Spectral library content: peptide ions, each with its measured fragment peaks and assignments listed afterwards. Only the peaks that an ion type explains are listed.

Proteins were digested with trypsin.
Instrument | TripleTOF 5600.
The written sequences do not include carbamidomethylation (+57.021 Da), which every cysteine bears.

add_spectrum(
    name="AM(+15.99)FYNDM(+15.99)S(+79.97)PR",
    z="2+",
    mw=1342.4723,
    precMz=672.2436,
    mz_array=[120.082, 136.078, 155.084, 175.121, 219.081, 255.149, 267.116, 272.173, 283.147, 295.111, 311.142, 341.191, 366.149, 425.186, 439.176, 458.175, 488.226, 501.222, 529.217, 540.210, 563.208, 586.210, 603.264, 623.253, 640.247, 643.258, 663.735, 701.232, 717.300, 751.282, 758.283, 815.279, 880.359, 914.344, 974.334, 978.338, 1027.432, 1061.419, 1108.384, 1125.408],
    intensity_array=[7, 8, 7, 4, 36, 5, 4, 61, 9, 4, 4, 7, 27, 5, 7, 4, 17, 10, 7, 5, 9, 12, 6, 10, 13, 4, 7, 15, 21, 7, 6, 40, 21, 7, 7, 48, 49, 13, 4, 100],
    ion=["imm F", "imm Y", "b(2)-64", "y(1)", "b(2)", "y(2)-17", "int M(+15.99)F-28", "y(2)", "int FY-28", "int M(+15.99)F", "int FY", "y(3)-98", "b(3)", "int FYN", "y(3)", "int M(+15.99)FY", "y(4)-98", "a(4)", "b(4)", "int FYND", "y(8)^2", "y(4)", "y(5)-98", "parent-98^2", "parent-64^2", "b(5)", "parent-17^2", "y(5)", "y(6)-98", "y(6)-64", "b(6)", "y(6)", "y(7)-98", "y(7)-64", "b(8)-98", "y(7)", "y(8)-98", "y(8)-64", "y(8)-17", "y(8)"]
)
Assignment confidence: 0.99

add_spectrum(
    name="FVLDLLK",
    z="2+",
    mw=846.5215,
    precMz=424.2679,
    mz_array=[120.082, 129.102, 130.087, 147.114, 219.150, 247.143, 260.198, 328.188, 342.205, 373.280, 475.259, 488.311, 601.392, 700.458],
    intensity_array=[100, 8, 7, 10, 33, 5, 8, 8, 21, 11, 2, 13, 60, 13],
    ion=["imm F", "y(1)-18", "y(1)-17", "y(1)", "a(2)", "b(2)", "y(2)", "int VLD", "int LDL", "y(3)", "b(4)", "y(4)", "y(5)", "y(6)"]
)
Assignment confidence: 0.99